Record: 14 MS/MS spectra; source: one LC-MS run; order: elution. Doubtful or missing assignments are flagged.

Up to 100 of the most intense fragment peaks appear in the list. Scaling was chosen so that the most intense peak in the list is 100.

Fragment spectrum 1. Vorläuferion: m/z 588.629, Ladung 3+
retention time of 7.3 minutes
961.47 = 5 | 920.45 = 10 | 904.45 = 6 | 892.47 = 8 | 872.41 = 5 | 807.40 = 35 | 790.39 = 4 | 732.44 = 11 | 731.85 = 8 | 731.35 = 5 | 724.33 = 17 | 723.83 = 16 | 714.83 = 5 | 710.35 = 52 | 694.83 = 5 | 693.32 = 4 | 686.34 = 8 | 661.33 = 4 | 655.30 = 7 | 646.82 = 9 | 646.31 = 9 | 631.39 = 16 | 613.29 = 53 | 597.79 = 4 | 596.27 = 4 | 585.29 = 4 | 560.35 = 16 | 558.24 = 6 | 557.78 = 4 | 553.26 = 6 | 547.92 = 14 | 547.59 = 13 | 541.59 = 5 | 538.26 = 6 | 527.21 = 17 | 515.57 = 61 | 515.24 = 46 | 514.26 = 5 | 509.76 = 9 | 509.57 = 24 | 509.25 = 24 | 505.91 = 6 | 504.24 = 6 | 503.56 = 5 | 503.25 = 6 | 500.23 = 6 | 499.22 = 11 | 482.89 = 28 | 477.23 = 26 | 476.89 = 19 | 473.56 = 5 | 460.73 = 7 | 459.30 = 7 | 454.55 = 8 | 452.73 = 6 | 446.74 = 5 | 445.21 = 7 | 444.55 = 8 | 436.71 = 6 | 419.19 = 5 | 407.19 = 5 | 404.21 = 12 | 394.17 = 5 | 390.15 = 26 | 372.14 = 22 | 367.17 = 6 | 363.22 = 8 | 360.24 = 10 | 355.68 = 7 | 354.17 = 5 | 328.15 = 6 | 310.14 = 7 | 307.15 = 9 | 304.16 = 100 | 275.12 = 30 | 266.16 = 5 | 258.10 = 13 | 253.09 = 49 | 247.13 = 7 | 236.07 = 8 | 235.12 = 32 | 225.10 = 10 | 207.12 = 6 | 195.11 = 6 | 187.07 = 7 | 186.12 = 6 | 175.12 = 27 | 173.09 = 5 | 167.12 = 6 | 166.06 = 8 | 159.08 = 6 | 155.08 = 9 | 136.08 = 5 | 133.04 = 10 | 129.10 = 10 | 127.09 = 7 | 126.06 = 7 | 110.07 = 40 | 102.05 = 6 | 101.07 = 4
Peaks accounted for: y1 +R (175.12), y3 +GK (360.24), y4 +V (459.30), y5 +T (560.35), y6 +A (631.39), y7 +T (732.44), y8 +C(+57.02) (892.47), y8^2+ (446.74), y13^2+ (661.33), b2 +DA (187.07), b5 +AK(+57.02)A (514.26), b6 +A (585.29), b7 +T (686.34), b9 +GE (872.41), b9^2+ (436.71), b15^2+ (731.35), b11-18^2+ (558.24), a2 (159.08), imm(E) (102.05), imm(C(cam)) (133.04), b15^2+ 13C (731.85)
Proposed sequence: DAAK(+57.02)AATGEC(+57.02)TATVGKR
ID confidence: tentative

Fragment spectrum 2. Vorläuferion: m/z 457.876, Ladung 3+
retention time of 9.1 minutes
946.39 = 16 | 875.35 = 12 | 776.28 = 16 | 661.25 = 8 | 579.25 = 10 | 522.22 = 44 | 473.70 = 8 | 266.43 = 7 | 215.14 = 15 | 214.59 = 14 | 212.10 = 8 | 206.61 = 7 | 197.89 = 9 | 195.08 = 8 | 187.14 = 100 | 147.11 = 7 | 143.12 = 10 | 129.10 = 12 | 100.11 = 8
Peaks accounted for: y1 +K (147.11), y4 +H(+57.02)C(+57.02)C(+57.02) (661.25), y5 +D (776.28), y6 +V (875.35), y7 +A (946.39), y7^2+ (473.70), y8^2+ +P (522.22), y9^2+ +N (579.25), b2 +TI (215.14), y1-18 (129.10), a2 (187.14), int NP (212.10)
Proposed sequence: TINPAVDH(+57.02)C(+57.02)C(+57.02)K
ID confidence: leaning

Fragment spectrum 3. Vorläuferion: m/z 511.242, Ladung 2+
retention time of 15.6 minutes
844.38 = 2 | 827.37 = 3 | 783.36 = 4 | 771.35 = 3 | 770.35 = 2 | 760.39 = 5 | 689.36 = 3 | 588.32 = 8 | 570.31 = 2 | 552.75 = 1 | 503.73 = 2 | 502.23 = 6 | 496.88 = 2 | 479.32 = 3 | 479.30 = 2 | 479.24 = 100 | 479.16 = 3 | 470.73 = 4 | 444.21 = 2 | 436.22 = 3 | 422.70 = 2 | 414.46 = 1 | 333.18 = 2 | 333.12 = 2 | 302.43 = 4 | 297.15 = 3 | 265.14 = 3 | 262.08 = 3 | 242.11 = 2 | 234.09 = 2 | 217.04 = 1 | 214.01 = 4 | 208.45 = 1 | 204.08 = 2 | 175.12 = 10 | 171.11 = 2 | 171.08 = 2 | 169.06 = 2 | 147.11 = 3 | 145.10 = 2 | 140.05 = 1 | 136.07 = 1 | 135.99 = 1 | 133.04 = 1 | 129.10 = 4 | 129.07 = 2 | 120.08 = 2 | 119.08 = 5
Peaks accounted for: y1 +K (147.11), y5 (588.32), y6 +T (689.36), y7 +A (760.39), b2 +TC(+57.02) (262.08), b3 +A (333.12), y1-18 (129.10), y5-18 (570.31), a2 (234.09), precursor-18^2+ (502.23), imm(C(cam)) (133.04)
Proposed sequence: TC(+57.02)ATPGTWK
ID confidence: tentative

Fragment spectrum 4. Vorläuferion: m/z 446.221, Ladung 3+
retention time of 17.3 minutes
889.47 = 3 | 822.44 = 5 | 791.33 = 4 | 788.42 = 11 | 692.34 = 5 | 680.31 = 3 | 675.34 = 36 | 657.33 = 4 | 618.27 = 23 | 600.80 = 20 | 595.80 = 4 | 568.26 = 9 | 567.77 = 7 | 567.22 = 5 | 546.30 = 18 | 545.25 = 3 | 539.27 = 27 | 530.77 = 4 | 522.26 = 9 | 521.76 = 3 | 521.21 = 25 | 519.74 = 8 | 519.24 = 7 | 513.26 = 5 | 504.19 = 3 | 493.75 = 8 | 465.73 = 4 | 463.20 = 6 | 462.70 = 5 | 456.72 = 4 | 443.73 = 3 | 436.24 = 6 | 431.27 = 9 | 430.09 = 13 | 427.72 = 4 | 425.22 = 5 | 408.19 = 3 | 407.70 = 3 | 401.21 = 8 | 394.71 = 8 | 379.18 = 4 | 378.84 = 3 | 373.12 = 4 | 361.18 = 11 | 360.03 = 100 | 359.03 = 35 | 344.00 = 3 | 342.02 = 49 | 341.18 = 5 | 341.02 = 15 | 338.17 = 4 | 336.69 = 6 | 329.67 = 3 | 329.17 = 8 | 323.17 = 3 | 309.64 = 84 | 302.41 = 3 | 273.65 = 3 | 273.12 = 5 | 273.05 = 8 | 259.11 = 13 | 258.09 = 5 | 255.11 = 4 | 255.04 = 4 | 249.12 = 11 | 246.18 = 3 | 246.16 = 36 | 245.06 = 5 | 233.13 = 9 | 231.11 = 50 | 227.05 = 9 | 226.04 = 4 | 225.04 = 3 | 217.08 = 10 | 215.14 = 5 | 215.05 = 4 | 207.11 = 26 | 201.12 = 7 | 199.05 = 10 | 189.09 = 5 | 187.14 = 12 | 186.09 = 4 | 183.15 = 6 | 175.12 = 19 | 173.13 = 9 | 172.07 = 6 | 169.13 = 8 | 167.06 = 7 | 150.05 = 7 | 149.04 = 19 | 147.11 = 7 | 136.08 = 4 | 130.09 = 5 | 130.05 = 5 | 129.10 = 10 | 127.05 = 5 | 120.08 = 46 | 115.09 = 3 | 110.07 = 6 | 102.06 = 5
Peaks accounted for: y1 +R (175.12), y2 +A (246.16), y3 +K(+57.02) (431.27), y4 +D (546.30), y4^2+ (273.65), y5 +E (675.34), y5^2+ (338.17), y6 +L (788.42), y6^2+ (394.71), y7 +T (889.47), y9^2+ +GN (530.77), y5-18 (657.33), y5-18^2+ (329.17), y7-18^2+ (436.24), y8-17^2+ (493.75), y9-18^2+ (521.76), y9-17^2+ (522.26), b2-18 (259.11), a1 (102.06), a2 (249.12), int GNT-18 (255.11), int GNT (273.12), imm(F) (120.08)
Proposed sequence: EFGNTLEDK(+57.02)AR
ID confidence: leaning

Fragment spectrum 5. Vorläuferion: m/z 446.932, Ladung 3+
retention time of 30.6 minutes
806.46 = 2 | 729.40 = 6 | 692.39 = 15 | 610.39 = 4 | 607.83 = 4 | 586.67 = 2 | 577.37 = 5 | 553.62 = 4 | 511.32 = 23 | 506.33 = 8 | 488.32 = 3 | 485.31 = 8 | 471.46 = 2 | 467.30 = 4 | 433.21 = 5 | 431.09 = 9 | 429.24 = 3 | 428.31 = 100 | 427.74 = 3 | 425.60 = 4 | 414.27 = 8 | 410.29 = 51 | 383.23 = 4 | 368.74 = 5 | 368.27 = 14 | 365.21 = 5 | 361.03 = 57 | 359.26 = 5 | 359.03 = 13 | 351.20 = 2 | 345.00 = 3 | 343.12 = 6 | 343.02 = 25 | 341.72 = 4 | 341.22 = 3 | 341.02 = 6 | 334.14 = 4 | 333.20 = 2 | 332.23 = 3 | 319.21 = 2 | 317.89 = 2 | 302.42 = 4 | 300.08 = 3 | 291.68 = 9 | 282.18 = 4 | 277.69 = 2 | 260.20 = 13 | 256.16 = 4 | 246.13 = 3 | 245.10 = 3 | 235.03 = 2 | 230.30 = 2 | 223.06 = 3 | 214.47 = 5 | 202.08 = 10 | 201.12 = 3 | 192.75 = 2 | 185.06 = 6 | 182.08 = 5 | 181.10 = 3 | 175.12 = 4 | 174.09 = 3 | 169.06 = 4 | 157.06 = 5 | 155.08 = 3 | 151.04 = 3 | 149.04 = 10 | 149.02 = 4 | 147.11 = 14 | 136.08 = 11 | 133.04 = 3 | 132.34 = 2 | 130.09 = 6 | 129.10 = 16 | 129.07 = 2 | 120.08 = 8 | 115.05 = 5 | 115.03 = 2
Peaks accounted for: y1 +K (147.11), y2 +I (260.20), y4 +PG (414.27), y5 +P (511.32), y5^2+ (256.16), y6 +V (610.39), y8^2+ +PM(+15.99) (427.74), b4 (485.31), b5^2+ +P (291.68), b6 +M(+15.99) (729.40), y1-18 (129.10), y1-17 (130.09), b2-17 (282.18), b4-18 (467.30), precursor-64^3+ (425.60)
Proposed sequence: LK(+57.02)SVPM(+15.99)VPPGIK
ID confidence: tentative
Other candidates: (+57.02)-LKSVPM(+15.99)VPPGIK [doubtful]
These differ only in where the modification sits.

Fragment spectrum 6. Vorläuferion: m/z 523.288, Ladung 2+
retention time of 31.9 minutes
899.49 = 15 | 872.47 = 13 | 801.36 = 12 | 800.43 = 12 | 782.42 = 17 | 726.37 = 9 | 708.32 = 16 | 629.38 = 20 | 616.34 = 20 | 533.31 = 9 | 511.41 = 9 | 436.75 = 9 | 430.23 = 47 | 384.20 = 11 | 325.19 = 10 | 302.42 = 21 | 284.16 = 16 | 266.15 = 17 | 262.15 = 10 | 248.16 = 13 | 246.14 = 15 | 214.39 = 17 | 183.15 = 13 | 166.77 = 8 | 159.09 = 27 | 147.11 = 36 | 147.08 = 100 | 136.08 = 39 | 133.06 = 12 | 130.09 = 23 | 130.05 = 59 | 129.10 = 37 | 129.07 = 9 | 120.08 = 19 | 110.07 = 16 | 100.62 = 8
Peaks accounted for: y1 +Q (147.08), y2 +V (246.14), y4 +PS (430.23), b5 (616.34), b7 +PS (800.43), b8 +V (899.49), y1-18 (129.07), y1-17 (130.05), b7-18 (782.42), int PSV-18 (266.15), int PSV (284.16), int NPI (325.19), imm(Y) (136.08)
Proposed sequence: KYNPIPSVQ
ID confidence: tentative

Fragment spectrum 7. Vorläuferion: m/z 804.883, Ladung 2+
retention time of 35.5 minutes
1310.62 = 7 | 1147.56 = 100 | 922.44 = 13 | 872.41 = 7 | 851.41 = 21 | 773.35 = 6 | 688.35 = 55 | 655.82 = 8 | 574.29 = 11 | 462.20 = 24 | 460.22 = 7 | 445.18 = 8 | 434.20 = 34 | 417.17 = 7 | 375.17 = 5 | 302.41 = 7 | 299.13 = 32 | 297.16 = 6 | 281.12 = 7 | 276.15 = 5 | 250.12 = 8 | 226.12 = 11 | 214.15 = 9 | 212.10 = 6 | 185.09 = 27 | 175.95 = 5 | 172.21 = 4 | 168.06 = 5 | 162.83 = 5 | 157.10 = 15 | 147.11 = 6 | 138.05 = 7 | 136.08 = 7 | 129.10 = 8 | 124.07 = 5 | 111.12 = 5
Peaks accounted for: y1 +K (147.11), y2 +E (276.15), y6 (688.35), y7 +Y (851.41), y8 +A (922.44), y10 +PQ (1147.56), y10^2+ (574.29), y11 +Y (1310.62), y11^2+ (655.82), b2 +SP (185.09), b3 +N (299.13), b4 +Y (462.20), y1-18 (129.10), b3-18 (281.12), b4-17 (445.18), a2 (157.10), a4 (434.20), int PN (212.10), int PQ (226.12), int PQA (297.16), int PNY (375.17), int YPQA (460.22), imm(Y) (136.08)
Proposed sequence: SPNYPQAYPSEVEK
ID confidence: confident
Calculated monoisotopic mass: 1607.7468 Da
Bond coverage: 8 of 13
Residues whose order the peaks leave open: S1-P2, P5-Q6, P9-V12

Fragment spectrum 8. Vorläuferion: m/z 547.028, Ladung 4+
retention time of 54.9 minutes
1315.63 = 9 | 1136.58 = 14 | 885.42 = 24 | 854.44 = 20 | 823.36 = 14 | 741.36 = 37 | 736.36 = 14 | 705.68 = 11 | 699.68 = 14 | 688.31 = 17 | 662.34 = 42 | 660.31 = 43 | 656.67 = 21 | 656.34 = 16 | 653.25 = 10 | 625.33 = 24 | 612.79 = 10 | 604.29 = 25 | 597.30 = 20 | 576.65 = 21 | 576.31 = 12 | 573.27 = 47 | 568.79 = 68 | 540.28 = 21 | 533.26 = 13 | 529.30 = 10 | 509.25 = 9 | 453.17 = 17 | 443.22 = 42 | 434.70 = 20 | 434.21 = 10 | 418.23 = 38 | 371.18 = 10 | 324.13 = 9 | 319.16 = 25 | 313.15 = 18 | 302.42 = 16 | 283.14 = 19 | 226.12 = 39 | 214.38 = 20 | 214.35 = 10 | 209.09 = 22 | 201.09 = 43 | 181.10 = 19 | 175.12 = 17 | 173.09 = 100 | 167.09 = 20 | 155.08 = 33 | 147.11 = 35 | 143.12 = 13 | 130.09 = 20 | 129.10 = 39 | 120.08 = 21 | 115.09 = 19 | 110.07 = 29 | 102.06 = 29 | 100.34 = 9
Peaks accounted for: y1 +K (147.11), y3 +GD (319.16), y4 +V (418.23), y5 +D (533.26), y6 +A (604.29), y7 +H (741.36), y7^2+ (371.18), y8 +L (854.44), y10^2+ +PQ (540.28), y11 +G (1136.58), y11^2+ (568.79), y12^2+ +L (625.33), y16^3+ (576.31), y18^3+ +EE (662.34), b2 +AE (201.09), b5 +EEH(+57.02) (653.25), b7 +LG (823.36), y1-18 (129.10), y1-17 (130.09), a2 (173.09), int GP (155.08), int PQ (226.12), int GPQ (283.14), int EH(+57.02) (324.13), imm(E) (102.06), imm(H) (110.07), y16^3+ 13C (576.65)
Proposed sequence: AEEEH(+57.02)LGILGPQLHADVGDK
ID confidence: tentative
Other candidates: AEE(+57.02)EHLGILGPQLHADVGDK [doubtful]; AEEE(+57.02)HLGILGPQLHADVGDK [doubtful]
These differ only in where the modification sits.

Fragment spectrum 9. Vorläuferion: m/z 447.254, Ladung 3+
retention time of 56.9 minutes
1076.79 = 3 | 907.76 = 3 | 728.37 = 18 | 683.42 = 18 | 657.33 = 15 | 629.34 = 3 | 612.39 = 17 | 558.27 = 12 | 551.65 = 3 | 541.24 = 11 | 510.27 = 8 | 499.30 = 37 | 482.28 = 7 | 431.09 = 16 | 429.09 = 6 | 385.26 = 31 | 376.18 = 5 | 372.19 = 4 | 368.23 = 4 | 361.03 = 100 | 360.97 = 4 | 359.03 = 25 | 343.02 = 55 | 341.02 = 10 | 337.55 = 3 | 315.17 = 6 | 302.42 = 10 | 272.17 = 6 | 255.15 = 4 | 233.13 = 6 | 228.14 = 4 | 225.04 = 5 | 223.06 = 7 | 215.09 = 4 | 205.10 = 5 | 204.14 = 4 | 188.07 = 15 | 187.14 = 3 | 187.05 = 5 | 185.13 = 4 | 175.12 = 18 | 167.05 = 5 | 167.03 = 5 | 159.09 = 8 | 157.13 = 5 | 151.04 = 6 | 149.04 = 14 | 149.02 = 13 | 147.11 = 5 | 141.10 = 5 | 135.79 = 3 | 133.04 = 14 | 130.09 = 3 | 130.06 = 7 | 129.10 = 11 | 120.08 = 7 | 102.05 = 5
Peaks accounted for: y1 +R (175.12), y3 +PL (385.26), y4 +N (499.30), y6 +AL (683.42), b3 +KGE(+57.02) (372.19), b4 +W (558.27), b5 +V (657.33), b6 +A (728.37), y3-17 (368.23), y4-17 (482.28), b4-17 (541.24), a5 (629.34), imm(W) (159.09)
Proposed sequence: KGE(+57.02)WVALNPLR
ID confidence: tentative
Other candidates: K(+57.02)GEWVALNPLR [doubtful]
These differ only in where the modification sits.

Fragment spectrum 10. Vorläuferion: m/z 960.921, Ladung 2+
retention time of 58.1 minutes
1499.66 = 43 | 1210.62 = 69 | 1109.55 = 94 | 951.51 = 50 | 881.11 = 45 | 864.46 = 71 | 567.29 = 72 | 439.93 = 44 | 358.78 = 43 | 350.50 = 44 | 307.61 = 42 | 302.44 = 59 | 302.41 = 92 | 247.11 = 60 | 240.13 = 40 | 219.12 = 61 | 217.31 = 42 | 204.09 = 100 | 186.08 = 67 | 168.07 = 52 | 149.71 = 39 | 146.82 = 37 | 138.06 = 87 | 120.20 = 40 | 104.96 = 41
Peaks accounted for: y4 (567.29), y7 +PTV (864.46), y8 +S (951.51), y10 +SA (1109.55), y11 +T (1210.62), b2 +M(+15.99)V (247.11), a2 (219.12)
Proposed sequence: M(+15.99)VGSC(+57.02)C(+57.02)TSASPTVC(+57.02)FLK
ID confidence: fairly confident
Calculated monoisotopic mass: 1919.8250 Da
Bond coverage: 6 of 16
Residues whose order the peaks leave open: M1-V2, G3-C6, S8-A9, P11-V13, C14-K17

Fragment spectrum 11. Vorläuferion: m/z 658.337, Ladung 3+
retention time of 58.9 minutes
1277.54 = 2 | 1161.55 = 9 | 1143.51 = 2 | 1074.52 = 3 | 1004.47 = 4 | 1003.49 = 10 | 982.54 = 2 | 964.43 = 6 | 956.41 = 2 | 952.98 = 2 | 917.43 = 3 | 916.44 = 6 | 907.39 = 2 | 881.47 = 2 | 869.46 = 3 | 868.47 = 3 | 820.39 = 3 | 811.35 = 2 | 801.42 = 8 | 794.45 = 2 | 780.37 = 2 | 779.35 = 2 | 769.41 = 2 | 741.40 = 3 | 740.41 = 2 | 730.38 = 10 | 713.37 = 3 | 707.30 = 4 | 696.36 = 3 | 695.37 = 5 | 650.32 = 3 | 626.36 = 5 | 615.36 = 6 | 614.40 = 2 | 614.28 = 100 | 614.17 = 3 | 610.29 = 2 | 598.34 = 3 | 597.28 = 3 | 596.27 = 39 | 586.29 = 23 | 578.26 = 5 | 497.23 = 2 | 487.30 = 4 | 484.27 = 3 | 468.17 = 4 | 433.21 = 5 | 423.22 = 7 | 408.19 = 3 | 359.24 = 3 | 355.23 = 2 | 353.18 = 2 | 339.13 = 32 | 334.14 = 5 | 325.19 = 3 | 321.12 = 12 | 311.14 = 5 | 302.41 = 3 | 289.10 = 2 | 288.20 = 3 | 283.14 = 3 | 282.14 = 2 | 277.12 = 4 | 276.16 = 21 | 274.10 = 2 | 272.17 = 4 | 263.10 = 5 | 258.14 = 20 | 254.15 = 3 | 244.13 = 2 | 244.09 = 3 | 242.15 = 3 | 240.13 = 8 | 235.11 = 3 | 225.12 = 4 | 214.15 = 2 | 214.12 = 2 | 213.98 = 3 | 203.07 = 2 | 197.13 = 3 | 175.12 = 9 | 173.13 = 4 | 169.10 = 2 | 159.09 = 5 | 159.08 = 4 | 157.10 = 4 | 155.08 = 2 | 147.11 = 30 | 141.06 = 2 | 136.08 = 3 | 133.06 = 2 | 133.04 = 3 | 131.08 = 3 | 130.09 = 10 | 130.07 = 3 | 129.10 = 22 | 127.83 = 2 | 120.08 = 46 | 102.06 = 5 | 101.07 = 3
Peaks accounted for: y1 +R (175.12), y2 +L (288.20), y3 +A (359.24), y4 +Q (487.30), y5 +Q (615.36), y6 +D (730.38), y7 +A (801.42), y8 +D (916.44), y9 +S (1003.49), y10 +A (1074.52), y11 +S (1161.55), b2 +QL (242.15), b3 +L (355.23), b4 +E (484.27), b6 +QT (713.37), y5-17 (598.34), b2-17 (225.12), b6-18 (695.37), b6-17 (696.36), b7-18 (794.45), b8-18 (881.47), a1 (101.07), a2 (214.15), imm(E) (102.06)
Proposed sequence: QLLEQTVSASDADQQALR
ID confidence: confident
Calculated monoisotopic mass: 1971.9861 Da
Bond coverage: 15 of 17
Residues whose order the peaks leave open: Q1-L2, Q5-T6

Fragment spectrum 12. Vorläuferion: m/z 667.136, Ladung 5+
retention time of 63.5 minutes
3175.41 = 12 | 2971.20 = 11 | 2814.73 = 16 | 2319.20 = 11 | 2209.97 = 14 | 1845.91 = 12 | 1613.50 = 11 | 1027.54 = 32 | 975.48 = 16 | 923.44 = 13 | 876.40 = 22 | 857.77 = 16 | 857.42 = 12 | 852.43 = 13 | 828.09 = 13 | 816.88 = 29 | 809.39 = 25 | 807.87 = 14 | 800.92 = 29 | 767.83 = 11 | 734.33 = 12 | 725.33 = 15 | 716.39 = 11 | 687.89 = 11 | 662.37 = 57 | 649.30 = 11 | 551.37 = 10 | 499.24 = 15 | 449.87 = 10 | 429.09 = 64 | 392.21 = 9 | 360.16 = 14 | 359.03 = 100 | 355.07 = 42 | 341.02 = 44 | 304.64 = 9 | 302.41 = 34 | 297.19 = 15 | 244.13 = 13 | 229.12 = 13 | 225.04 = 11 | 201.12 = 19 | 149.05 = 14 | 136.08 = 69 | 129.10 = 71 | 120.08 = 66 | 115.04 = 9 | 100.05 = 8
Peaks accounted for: y8 (1027.54), y11^2+ +PAK (662.37), y13^2+ +NY (800.92), y22^3+ (857.77), b2 +EV (229.12), b14^2+ (816.88), b16^2+ +VN (923.44), y1-18 (129.10), y2-18 (244.13), b4-18 (499.24), b13-18^2+ (734.33), b14-18^2+ (807.87), a2 (201.12), int PAK (297.19), imm(F) (120.08), imm(Y) (136.08)
Proposed sequence: EVKC(+57.02)PFPSRPDN(+0.98)GFVNYPAKPTLYYKDK
ID confidence: leaning

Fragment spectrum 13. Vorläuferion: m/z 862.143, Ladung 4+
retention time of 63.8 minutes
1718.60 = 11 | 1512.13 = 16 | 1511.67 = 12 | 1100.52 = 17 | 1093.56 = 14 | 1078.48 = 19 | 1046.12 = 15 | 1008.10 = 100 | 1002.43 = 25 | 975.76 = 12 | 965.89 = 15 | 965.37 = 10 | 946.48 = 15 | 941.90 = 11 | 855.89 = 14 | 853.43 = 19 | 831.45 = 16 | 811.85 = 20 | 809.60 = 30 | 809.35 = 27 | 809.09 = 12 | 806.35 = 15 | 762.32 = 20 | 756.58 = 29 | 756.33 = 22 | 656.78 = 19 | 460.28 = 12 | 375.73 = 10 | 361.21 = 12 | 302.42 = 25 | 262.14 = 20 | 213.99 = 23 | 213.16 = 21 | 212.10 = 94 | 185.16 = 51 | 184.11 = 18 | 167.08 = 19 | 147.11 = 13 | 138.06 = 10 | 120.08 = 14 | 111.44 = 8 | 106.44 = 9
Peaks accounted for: y1 +K (147.11), y2 +D (262.14), y3 +V (361.21), y4 +V (460.28), y7 +ADK(+57.02) (831.45), y8 +D (946.48), y9 +F (1093.56), y13^2+ (806.35), y14^2+ +V (855.89), y16^2+ +GD (941.90), y26^3+ (975.76), y27^2+ +P (1511.67), y27^3+ (1008.10), y28^3+ +N (1046.12), y29^3+ +P (1078.48), b2 +LV (213.16), a2 (185.16), int PN-28 (184.11), int PN (212.10), imm(F) (120.08)
Proposed sequence: LVPNPGQEDADRDGVGDVC(+57.02)QDDFDADK(+57.02)VVDK
ID confidence: doubtful

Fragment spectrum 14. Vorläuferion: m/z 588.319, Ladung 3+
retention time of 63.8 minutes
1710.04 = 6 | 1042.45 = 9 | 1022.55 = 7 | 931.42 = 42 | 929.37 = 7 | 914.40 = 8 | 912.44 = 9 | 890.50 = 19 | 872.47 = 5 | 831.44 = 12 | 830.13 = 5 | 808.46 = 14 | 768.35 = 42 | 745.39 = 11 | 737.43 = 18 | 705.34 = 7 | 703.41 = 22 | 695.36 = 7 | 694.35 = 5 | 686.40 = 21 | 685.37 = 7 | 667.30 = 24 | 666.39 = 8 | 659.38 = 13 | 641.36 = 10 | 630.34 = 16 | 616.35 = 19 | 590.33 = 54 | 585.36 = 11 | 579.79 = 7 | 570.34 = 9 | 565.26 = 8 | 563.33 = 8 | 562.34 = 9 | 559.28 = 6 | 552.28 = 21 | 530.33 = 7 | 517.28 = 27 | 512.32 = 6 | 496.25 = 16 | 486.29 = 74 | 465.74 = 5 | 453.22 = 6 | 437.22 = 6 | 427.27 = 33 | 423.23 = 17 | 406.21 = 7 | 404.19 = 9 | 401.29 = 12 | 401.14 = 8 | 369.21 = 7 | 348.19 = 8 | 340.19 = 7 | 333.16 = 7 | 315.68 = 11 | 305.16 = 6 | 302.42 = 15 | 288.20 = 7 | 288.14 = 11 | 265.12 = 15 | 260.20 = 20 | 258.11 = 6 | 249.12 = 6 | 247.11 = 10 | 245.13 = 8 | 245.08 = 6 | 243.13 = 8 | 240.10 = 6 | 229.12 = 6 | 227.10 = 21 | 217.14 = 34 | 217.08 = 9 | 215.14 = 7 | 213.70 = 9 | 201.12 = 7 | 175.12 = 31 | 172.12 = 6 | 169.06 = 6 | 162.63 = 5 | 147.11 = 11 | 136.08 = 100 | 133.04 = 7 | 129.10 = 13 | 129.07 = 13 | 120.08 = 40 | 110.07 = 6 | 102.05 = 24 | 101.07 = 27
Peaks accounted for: y1 +K (147.11), y2 +I (260.20), y4 +PE (486.29), y5 +V (585.36), y6 +T (686.40), y8 +GF (890.50), y14^2+ (808.46), b2 +M(+15.99)K(+57.02) (333.16), b3 +A (404.19), b4 +L (517.28), b5 +V (616.35), b6 +E (745.39), b7^2+ +Q (437.22), b8^2+ +G (465.74), y1-18 (129.10), a2 (305.16), int PEI (340.19), imm(Q) (101.07), imm(E) (102.05), imm(F) (120.08)
Proposed sequence: M(+15.99)K(+57.02)ALVEQGFTVPEIK
ID confidence: leaning

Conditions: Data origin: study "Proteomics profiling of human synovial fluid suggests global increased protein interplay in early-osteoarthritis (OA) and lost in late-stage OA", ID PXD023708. Sample species: Homo sapiens. Sample conditions: material: synovial fluid; clinical group: knee osteoarthritis. The enzyme used for digestion was trypsin. Acquisition: HCD on Q Exactive HF-X.